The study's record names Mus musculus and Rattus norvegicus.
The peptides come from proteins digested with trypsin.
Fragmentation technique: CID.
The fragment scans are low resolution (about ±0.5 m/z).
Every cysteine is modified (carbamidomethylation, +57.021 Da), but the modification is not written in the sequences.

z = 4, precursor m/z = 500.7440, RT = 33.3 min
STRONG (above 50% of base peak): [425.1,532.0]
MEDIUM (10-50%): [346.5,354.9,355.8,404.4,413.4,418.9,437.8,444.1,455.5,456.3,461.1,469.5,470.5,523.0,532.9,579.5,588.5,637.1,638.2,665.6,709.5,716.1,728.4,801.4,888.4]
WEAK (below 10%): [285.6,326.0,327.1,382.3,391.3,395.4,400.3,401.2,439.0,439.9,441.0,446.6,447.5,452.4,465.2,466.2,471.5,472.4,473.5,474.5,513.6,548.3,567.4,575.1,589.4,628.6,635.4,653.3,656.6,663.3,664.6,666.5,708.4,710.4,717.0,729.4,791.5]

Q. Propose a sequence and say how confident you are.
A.
  PYHATTGPLSPSKDCGSPK (confidence 99%)

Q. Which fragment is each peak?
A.
413.4 b8++
425.1 y12+++
439.9 y8++
444.1 y13+++
532.0 y10++
548.3 y5
588.5 y11++
637.1 y12++
653.3 b6-H2O
663.3 y6
665.6 y13++
716.1 y14++
728.4 b7
729.4 b7 13C
791.5 y7

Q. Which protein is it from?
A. Gap junction alpha-1 protein (Gja1, P23242, Mus musculus), residues 246 to 264 (other genes whose proteins hold it: 1).

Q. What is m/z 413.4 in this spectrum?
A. The ion b8++ accounts for m/z 413.4: the first 8 residues (PYHATTGP), charge 2+.

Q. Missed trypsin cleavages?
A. The enzyme failed to cut after K13, giving a count of 1.